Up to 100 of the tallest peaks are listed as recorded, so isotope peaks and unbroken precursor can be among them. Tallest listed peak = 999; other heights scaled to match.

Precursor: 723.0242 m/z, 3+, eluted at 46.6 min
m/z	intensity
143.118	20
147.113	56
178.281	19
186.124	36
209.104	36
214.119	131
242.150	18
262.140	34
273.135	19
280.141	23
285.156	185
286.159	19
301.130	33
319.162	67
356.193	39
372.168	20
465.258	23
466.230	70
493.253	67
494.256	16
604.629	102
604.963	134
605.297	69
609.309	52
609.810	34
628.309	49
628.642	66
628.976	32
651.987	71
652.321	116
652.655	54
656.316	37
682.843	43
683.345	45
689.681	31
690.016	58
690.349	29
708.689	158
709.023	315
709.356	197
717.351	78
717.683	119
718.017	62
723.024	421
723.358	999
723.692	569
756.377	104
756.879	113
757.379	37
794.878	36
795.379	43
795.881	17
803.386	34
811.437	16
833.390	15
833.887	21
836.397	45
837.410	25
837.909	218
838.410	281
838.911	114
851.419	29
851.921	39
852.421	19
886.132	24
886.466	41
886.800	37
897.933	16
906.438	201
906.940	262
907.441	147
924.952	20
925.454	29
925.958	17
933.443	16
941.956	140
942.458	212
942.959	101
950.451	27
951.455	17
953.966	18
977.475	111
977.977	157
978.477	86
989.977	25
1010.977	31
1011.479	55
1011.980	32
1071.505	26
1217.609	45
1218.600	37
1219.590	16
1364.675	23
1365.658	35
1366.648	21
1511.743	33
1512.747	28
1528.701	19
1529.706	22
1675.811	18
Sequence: (carb)-GLAAHYFFPRQPC(cam)IFGDK (85%)
Mods: carbamylation on the N-terminus and carbamidomethylation on C13 | Elemental formula: C101H143N27O25S | Precursor error: +1.8 ppm | Matched intensity: 81% | Bond coverage: 14 of 17 | Protein: AP-3 complex subunit beta-1 (AP3B1, O00203) | Protein's organism: Homo sapiens
Peak assignments: precursor+++ 13C at 723.358; precursor+++ 13C2 at 723.692; precursor+++ at 723.024; y13++ 13C at 838.410; y14++ 13C at 906.940; y13++ at 837.909; y15++ 13C at 942.458; y14++ at 906.438; b3+ at 285.156; y16++ 13C at 977.977; y14++ 13C2 at 907.441; y15++ at 941.956; b2+ at 214.119; precursor-NH3+++ 13C at 717.683; y16+++ 13C at 652.321; y13++ 13C2 at 838.911; y12++ 13C at 756.879; y16++ at 977.475; y12++ at 756.377; y15++ 13C2 at 942.959; y16++ 13C2 at 978.477; precursor-NH3+++ at 717.351; y16+++ at 651.987; y4+ at 466.230; b5+ at 493.253; y3+ at 319.162; y15+++ 13C at 628.642; precursor-NH3+++ 13C2 at 718.017; y17+++ 13C at 690.016; y1+ at 147.113; b17++ 13C at 1011.479; y16+++ 13C2 at 652.655; y10++ at 609.309; y15+++ at 628.309; y7+ at 836.397; y10+ at 1217.609; y11++ 13C at 683.345; b13++ 13C at 795.379; y11++ at 682.843; b4+ at 356.193; b14++ 13C at 851.921; b6+ at 656.316; y12++ 13C2 at 757.379; a2+ at 186.124; b13++ at 794.878; y2+ at 262.140; y10++ 13C at 609.810; b7+ at 803.386; y12+ at 1511.743; y15+++ 13C2 at 628.976; b17++ 13C2 at 1011.980; y17+++ at 689.681; b17++ at 1010.977; b15++ 13C at 925.454; y17+++ 13C2 at 690.349; b14++ at 851.419; y12+ 13C at 1512.747; b8+ at 950.451; internal AAH at 280.141; a5+ at 465.258; y11+ at 1364.675; b15++ at 924.952; internal AHY at 372.168; b3+ 13C at 286.159; b14++ 13C2 at 852.421; b13++ 13C2 at 795.881; b8+ 13C at 951.455; b15++ 13C2 at 925.958; b5+ 13C at 494.256; y15-NH3++ at 933.443; y14-NH3++ at 897.933

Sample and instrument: The study covers Homo sapiens and Mus musculus. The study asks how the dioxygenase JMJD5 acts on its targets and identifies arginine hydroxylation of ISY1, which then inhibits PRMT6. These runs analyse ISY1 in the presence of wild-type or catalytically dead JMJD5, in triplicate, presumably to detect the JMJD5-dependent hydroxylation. Conditions of this sample: genotype: JMJD5 wild type. Proteins were proteolysed with trypsin. Instrument used: Orbitrap Fusion Lumos. Fragmentation used: HCD.